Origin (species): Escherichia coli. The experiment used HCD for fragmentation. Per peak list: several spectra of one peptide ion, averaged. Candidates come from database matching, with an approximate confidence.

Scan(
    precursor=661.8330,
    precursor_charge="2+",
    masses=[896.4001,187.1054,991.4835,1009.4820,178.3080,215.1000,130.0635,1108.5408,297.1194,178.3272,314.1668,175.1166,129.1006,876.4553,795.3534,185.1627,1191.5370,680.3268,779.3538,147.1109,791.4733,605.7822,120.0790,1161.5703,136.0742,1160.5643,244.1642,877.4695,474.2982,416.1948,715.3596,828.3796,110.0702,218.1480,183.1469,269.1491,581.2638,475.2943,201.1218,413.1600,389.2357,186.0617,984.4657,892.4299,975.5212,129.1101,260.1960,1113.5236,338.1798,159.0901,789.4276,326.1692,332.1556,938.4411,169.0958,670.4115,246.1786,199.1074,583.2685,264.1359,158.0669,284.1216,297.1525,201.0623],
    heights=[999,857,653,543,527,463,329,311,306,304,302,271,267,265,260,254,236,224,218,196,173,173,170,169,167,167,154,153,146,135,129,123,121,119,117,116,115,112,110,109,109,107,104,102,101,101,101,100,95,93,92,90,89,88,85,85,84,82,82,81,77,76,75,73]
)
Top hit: N[Deamidated]VVITDVNEYR
Confidence: almost certain
Chemical formula: C57H91N15O21 | Calculated mass: 1321.6514 Da | Intensity explained: 38% | Backbone bonds with an ion: 8 of 10 | Protein: L-threonine 3-dehydrogenase (tdh, P07913) | Residues: 190-200 | Residues the ladder does not order: N1-V2, N8-E9
Fragment annotation:
mz,ion
129.1101,imm. R
136.0742,imm. Y
175.1166,y1
187.1054,a2
215.1000,b2
314.1668,b3
332.1556,y5-NH3 2+
338.1798,y2
581.2638,y4
680.3268,y5
795.3534,y6
896.4001,y7
1009.4820,y8
1108.5408,y9